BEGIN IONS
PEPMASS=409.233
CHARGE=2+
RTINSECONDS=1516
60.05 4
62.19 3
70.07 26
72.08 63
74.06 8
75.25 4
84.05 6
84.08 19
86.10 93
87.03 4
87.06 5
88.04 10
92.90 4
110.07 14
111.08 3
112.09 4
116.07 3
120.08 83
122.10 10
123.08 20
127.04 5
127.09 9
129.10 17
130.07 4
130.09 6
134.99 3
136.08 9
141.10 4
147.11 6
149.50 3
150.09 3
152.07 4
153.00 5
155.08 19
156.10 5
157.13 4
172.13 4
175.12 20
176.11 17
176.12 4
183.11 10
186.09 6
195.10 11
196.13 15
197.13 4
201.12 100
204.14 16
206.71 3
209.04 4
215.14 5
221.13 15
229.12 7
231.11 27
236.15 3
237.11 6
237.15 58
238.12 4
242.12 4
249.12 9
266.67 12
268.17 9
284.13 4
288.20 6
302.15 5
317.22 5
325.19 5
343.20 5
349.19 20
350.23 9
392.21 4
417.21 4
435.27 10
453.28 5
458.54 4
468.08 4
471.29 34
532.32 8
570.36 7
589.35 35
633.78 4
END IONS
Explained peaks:
a2	201.12
Imm-L/I	86.10
Imm-F	120.08
y5	589.35
Imm-P	70.07
y1	175.12
y4^2+	266.67
a1	88.04
y3	435.27
int LGP	268.17
y4	532.32
b2	229.12
y2	288.20
int GPF	302.15
y1 iso1	176.12
Imm-R-NH3	112.09
Hits:
* DLGPFLR: highly likely
Modifications: none
Intensity explained: 41%
Bonds covered: 5 of 6
Organism: Nitrospira moscoviensis
Stretches of unproven order: D1-L2

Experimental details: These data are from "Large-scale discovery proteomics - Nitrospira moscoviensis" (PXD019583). Source species: Nitrospira moscoviensis. Sample conditions: strain: M-1; genome: NZ_CP011801.1; material: cells; medium: NOB mineral salts medium with nitrite; setting: membrane bioreactor, steady state; extract: membrane protein fraction (DDM solubilised). Digested with trypsin. Note that the instrument was Q Exactive.